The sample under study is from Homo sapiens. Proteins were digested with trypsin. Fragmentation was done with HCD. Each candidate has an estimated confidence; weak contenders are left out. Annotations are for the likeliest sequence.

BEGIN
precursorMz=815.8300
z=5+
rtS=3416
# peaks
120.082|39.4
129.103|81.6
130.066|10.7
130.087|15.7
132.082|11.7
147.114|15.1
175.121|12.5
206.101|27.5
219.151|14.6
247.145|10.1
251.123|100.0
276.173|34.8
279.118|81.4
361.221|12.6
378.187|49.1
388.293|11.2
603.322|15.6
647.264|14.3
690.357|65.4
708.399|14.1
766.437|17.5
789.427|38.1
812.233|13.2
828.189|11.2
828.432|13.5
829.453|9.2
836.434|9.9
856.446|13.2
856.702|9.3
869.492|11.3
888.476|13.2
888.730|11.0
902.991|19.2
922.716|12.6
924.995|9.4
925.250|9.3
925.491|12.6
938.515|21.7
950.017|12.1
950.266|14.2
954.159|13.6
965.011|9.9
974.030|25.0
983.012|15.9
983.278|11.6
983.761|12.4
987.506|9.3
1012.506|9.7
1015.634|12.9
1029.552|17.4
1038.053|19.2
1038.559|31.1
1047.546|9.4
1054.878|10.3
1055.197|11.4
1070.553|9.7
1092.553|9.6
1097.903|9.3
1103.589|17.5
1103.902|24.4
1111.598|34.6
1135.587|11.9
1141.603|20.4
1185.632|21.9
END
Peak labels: {"y1 +K": 147.114, "y3 +IK": 388.293, "y11²⁺": 708.399, "y13²⁺ +LE": 829.453, "y14²⁺ +F": 902.991, "y15²⁺ +A": 938.515, "y16²⁺ +A": 974.030, "y17²⁺ +Q": 1038.053, "y18²⁺ +F": 1111.598, "y32⁵⁺": 789.427, "b2 +MF": 279.118, "b3 +V": 378.187, "b6 +FKI": 766.437, "b19²⁺": 1135.587, "y1-H2O": 129.103, "y1-NH3": 130.087, "y17-NH3²⁺": 1029.552, "a2": 251.123, "parent-NH3⁵⁺": 812.233, "FV-CO internal": 219.151, "FV internal": 247.145, "FK internal": 276.173, "Imm-F": 120.082, "y17²⁺ 13C": 1038.559}
Best hit: MFVFKITTTKQQDHFFQAAFLEERDAWVRDIKK selected as M+1 (highly likely, 85%) / anything else (less likely, 15%)
Bond coverage: 13 of 32
Precursor neutral mass: 4074.114 Da (M+1 peak)
Order not fixed by the main ion series: F4-I6, T7-F15, L21-E22, E23-D30, I31-K32